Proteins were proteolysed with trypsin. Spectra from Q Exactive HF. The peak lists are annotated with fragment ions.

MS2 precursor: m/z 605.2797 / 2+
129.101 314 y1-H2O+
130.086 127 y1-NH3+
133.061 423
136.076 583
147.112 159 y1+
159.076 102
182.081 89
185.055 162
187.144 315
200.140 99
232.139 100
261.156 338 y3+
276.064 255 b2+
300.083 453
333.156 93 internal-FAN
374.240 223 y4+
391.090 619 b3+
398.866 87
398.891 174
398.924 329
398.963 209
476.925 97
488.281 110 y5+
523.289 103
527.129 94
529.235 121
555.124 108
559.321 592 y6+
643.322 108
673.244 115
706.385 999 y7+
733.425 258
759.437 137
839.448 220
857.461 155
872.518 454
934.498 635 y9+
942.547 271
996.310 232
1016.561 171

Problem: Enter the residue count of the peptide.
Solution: The peptide has 11 residues.

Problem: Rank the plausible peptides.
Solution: DC(cam)DIFANLGGK
Certainty: very high, 99%

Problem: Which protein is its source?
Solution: Phosphodiesterase (PDE4A, A0A3Q0KMA3), residues 502 to 512 (shared; other genes: 3).

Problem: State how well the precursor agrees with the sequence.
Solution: Referenced to the computed m/z of 605.2821, the error is -3.9 ppm.

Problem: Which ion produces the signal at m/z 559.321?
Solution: m/z 559.321 is y6+: the last 6 residues (ANLGGK), charge 1+.

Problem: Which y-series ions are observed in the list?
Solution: y1, y3, y4, y5, y6, y7 and y9.